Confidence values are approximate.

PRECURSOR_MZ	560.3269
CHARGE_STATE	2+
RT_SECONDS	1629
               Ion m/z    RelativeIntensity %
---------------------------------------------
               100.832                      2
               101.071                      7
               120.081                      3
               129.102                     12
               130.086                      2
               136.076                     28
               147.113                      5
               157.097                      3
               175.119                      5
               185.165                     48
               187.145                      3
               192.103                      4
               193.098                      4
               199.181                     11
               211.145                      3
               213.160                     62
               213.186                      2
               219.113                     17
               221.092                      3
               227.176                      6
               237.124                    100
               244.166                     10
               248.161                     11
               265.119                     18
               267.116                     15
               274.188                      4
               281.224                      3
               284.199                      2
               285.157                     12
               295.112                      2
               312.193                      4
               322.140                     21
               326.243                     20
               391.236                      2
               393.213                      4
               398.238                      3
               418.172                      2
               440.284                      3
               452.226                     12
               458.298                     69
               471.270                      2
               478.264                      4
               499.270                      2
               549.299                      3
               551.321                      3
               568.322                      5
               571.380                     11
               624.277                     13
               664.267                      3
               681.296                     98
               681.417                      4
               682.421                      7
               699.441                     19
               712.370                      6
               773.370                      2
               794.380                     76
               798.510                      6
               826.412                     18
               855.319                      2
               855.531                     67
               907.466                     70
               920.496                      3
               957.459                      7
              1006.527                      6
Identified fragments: 147.113 y1 | 248.161 y2 | 458.298 y4 | 571.380 y5 | 699.441 y6 | 798.510 y7 | 855.531 y8 | 265.119 b2 | 322.140 b3 | 129.102 y1-H2O | 130.086 y1-NH3 | 440.284 y4-H2O | 682.421 y6-NH3 | 237.124 a2 | 551.321 prec-H2O++ | 285.157 GVQ internal | 312.193 PIT internal | 398.238 GVQI internal | 101.071 imm(Q) | 136.076 imm(Y)
Interpretation: TYGVQIPITK
Reliability: high
Theoretical neutral mass: 1118.6336 Da; Matched intensity: 41%; Backbone bonds with an ion: 7 of 9; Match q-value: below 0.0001; Residues the ladder does not order: T1-Y2, P7-I8
Further peaks fit a co-eluting peptide: IVILGGDNYR [z=2] - 175.119 y1 | 213.160 b2 | 326.243 b3 | 452.226 y3 | 624.277 y5 | 681.296 y6 | 794.380 y7 | 907.466 y8 | 1006.527 y9

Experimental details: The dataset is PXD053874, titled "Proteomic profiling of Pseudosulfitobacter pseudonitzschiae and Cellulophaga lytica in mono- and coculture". Species listed for the study: Cellulophaga lytica and Pseudosulfitobacter pseudonitzschiae. The sample: material: cells from agar colonies; medium: RMAR agar (1.2% agar). Digestion: trypsin. Instrument: Orbitrap Exploris 480 (fragmentation by HCD).